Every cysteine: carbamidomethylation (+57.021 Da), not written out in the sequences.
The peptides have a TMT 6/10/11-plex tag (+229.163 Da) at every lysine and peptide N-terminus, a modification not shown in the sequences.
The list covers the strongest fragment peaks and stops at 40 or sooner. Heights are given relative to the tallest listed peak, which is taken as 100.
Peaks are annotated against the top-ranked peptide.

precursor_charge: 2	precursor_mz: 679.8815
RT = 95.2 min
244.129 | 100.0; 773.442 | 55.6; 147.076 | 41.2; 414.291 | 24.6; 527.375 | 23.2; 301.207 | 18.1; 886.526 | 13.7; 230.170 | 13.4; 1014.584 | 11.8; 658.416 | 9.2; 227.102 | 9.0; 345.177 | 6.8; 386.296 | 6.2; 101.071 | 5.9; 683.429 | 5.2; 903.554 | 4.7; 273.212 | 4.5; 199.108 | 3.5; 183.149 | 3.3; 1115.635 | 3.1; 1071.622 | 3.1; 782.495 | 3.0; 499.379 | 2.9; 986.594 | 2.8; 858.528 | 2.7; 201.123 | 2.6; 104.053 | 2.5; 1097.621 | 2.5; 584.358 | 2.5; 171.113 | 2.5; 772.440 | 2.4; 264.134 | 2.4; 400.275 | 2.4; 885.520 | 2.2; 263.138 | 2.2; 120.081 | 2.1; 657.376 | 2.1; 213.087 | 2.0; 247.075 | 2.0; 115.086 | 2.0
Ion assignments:
ion	m/z
y1	147.076
y2	244.129
y3	345.177
b1	301.207
b2	414.291
b3	527.375
b4	658.416
b5	773.442
b6	886.526
b7	1014.584
b8	1115.635
y2-NH3	227.102
b8-H2O	1097.621
a1	273.212
a2	386.296
a3	499.379
a6	858.528
a7	986.594
internal-TP-CO	171.113
internal-TP	199.108
internal-MD	247.075
imm. Q	101.071
imm. M	104.053
tag ion	230.170
Best hit: AIIMDLQTPQ
Reliability: 0.99
Mods: only the fixed ones
Chemical formula: C57[13C]4H104N13[15N]O18S
Error: +0.5 ppm
Intensity explained: 89%
Backbone bonds with an ion: 9 of 9
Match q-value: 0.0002
Taxon: Equus caballus
Precursor neutral mass: 1357.748 Da
Termini: one end was not made by the enzyme
Order not fixed by the main ion series: none

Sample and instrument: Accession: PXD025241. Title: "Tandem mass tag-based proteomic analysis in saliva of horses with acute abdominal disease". The sample analysed here came from Equus caballus. Recorded for this sample: material: saliva; mixed conditions: acute abdominal disease and healthy horses with pooled internal standard. Digestion of the proteins employed trypsin. Spectra from Q Exactive Plus.